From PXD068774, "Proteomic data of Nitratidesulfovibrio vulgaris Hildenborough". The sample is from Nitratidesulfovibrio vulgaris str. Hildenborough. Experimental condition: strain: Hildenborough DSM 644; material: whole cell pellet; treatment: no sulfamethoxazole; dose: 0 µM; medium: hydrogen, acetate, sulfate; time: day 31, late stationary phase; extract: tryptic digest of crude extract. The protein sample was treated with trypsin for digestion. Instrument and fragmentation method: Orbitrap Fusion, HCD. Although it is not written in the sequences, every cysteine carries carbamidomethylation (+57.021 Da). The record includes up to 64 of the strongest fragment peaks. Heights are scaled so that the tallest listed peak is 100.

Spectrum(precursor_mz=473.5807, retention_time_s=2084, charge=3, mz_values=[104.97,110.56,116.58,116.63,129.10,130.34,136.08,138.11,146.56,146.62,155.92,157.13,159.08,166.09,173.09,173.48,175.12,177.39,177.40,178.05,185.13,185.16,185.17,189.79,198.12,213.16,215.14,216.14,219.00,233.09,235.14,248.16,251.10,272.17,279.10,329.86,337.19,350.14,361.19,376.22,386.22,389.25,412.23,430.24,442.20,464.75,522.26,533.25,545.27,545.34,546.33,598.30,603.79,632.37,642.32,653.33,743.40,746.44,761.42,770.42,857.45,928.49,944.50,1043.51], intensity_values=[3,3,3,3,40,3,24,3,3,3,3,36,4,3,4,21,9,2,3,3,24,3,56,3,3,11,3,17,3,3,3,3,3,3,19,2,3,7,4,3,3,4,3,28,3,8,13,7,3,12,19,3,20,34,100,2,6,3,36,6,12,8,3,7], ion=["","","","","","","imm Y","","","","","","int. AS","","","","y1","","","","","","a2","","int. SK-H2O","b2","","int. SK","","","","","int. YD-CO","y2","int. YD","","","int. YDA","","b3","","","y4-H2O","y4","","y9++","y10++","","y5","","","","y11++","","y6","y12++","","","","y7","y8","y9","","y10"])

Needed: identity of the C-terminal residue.
R, that is, arginine.

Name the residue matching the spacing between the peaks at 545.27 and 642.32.
Gap of 97.05 observed, consistent with residue mass 97.05 for proline (P).

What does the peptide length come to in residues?
It contains 13 residues.

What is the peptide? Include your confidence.
IVYDASKPDGTPR
Probability correct: 0.99
Likely co-fragmented peptide: ALESGVTLR (2+, m/z 473.27): b2 185.13, y3 389.25, y5 545.34, y6 632.37, y7 761.42